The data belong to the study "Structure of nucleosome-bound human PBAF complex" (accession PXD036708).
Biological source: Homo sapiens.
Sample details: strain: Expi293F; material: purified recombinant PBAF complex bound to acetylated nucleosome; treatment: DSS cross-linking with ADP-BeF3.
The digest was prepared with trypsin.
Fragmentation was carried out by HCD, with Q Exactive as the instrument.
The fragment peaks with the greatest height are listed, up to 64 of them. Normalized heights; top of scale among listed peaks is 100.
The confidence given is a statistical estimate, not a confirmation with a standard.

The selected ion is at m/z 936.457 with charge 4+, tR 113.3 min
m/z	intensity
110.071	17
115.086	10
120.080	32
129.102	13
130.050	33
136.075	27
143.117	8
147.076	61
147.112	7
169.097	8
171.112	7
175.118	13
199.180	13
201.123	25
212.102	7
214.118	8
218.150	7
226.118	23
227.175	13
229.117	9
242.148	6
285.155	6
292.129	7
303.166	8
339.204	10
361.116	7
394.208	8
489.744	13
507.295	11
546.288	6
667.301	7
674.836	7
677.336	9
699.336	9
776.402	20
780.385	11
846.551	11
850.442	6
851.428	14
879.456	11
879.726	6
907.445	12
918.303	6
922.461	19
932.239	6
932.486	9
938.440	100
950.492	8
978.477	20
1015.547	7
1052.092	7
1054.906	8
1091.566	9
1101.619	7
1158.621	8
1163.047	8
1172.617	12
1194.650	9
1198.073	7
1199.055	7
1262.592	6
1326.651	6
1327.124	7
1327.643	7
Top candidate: RFQSSAVMALQEAC[Carbamidomethyl]EAYLVGLFEDTNLC[Carbamidomethyl]AIHAK
Estimated probability: 0.90
Mods: carbamidomethylation on C14 and carbamidomethylation on C28; Chemical formula: C163H256N44O51S3; Monoisotopic mass: 3741.7953 Da; Matched intensity: 30%; Cleavages seen: 9 of 32; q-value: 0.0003; Source protein: Histone H3.1 (H3C1, P68431); Residues: 84-116
Matched peaks:
  110.071 imm H
  120.080 imm F
  129.102 y1-H2O
  136.075 imm Y
  147.112 y1
  201.123 y2-NH3
  218.150 y2
  361.116 int EAC[Carbamidomethyl]
  489.744 b9^2
  546.288 b10^2
  674.836 b12^2
  677.336 b6
  776.402 b7
  907.445 b8
  950.492 a9
  978.477 b9
  1091.566 b10
  1198.073 y21^2
  1262.592 y22^2